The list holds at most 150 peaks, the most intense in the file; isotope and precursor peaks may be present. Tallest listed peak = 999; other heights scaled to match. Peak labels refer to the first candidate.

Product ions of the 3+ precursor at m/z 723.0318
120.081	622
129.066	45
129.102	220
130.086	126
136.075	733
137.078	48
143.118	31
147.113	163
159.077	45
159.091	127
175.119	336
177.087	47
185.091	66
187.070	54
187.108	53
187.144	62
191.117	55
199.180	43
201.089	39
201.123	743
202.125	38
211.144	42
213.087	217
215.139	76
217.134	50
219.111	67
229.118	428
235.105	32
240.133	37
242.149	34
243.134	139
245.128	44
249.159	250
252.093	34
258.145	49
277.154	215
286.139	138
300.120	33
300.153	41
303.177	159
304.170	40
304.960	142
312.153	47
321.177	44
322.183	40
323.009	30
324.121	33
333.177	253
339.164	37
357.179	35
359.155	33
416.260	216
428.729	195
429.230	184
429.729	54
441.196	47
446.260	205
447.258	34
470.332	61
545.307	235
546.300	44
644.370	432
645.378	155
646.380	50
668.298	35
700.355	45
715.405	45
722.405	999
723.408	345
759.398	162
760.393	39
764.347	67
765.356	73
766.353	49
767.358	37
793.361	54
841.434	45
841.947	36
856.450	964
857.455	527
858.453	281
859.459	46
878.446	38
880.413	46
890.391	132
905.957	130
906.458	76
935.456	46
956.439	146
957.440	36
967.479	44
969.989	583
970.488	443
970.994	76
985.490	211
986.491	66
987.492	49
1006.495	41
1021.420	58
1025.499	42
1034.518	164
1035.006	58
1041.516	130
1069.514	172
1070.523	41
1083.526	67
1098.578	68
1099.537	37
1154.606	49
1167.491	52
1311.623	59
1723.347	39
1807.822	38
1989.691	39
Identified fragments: none made
Rank 1: unidentified
Neutral mass: 2166.074 Da

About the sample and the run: The sample analysed here came from Mus musculus. Proteolytic enzyme: trypsin. Mass spectrometer: Q Exactive HF. Fragmentation method: HCD.